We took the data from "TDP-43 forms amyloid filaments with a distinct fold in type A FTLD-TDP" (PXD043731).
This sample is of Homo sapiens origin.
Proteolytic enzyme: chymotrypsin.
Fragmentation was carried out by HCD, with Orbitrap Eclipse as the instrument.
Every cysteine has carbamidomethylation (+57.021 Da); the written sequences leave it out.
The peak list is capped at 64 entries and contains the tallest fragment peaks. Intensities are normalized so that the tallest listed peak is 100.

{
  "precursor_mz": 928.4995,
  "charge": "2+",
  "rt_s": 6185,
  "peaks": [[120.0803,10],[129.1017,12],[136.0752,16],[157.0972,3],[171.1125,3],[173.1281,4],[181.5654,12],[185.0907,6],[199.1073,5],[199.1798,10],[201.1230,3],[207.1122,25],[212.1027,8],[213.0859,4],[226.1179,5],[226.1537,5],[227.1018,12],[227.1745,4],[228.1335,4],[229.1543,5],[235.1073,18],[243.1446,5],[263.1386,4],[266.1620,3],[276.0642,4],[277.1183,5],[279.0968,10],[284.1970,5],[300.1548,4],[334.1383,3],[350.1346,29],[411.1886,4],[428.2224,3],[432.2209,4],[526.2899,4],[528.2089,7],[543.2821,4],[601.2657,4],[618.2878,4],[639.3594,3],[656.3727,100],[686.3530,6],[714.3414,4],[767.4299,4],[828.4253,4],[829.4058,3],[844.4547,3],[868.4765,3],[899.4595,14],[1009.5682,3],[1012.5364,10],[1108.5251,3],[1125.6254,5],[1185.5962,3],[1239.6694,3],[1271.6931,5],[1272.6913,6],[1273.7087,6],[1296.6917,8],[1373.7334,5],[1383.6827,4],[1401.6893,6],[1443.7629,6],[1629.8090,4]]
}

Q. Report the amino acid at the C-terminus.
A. Leucine or isoleucine, L/I.

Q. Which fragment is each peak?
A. imm. F (120.0803); a2 (199.1798); b2 (227.1745); y2 (229.1543); b3 (284.1970); internal-LGE (300.1548); internal-GEF (334.1383); internal-PRSS (428.2224); internal-FGNL (432.2209); y6 (656.3727); b7-NH3 (714.3414); y8 (828.4253); b8 (844.4547); y9 (899.4595); y10 (1012.5364); y11 (1125.6254); y12 (1239.6694); y13 (1296.6917); y14 (1443.7629); y16 (1629.8090)

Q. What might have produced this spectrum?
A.
#1 ILGEFGNLIAGDPRSSPL (near certain, 99%)

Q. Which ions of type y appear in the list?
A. y2, y6, y8, y9, y10, y11, y12, y13, y14 and y16.

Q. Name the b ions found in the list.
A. b2, b3 and b8.

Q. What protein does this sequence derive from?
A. AP-2 complex subunit alpha-2 (AP2A2, O94973), residues 502 to 519.

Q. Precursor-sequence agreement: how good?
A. theoretical_mz=928.4993; error=+0.3 ppm.